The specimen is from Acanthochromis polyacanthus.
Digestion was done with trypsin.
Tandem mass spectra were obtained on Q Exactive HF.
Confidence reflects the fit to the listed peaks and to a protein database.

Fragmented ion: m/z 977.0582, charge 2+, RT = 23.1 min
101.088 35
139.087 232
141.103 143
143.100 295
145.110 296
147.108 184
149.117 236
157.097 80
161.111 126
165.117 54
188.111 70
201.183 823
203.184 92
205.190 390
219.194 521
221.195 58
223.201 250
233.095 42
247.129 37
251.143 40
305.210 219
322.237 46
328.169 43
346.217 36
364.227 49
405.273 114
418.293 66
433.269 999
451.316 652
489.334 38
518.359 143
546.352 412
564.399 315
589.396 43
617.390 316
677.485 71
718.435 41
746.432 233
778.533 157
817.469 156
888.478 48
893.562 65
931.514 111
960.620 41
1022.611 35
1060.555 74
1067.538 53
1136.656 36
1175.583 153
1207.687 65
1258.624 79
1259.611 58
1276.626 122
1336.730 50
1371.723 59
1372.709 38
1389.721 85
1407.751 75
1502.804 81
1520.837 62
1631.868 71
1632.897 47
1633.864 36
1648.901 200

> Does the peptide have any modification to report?
Yep: an iTRAQ 8-plex tag on the N-terminus and an iTRAQ 8-plex tag on K12.

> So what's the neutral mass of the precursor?
Multiplying (m/z − 1.00728) by 2 gives a neutral mass of 1952.102 Da.

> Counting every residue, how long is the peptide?
12 residues long.

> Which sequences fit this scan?
(itraq8)-QLAEANEDTILK(itraq8) (firm)

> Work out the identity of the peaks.
305.210 whole tag
405.273 a_1
433.269 b_1
451.316 y_1
518.359 a_2
546.352 b_2
564.399 y_2
589.396 a_3
617.390 b_3
677.485 y_3
718.435 a_4
746.432 b_4
778.533 y_4
817.469 b_5
893.562 y_5
931.514 b_6
1022.611 y_6
1060.555 b_7
1136.656 y_7
1175.583 b_8
1207.687 y_8
1258.624 b_9-H2O
1259.611 b_9-NH3
1276.626 b_9
1336.730 y_9
1371.723 b_10-H2O
1372.709 b_10-NH3
1389.721 b_10
1407.751 y_10
1502.804 b_11
1520.837 y_11

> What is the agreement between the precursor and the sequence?
Computed m/z 977.0593, giving -1.1 ppm error.

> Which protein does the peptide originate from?
ATP synthase F(0) complex subunit e, mitochondrial (A0A3Q1FFM8), residues 60 to 71.

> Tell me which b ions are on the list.
b1, b2, b3, b4, b5, b6, b7, b8, b9, b10 and b11.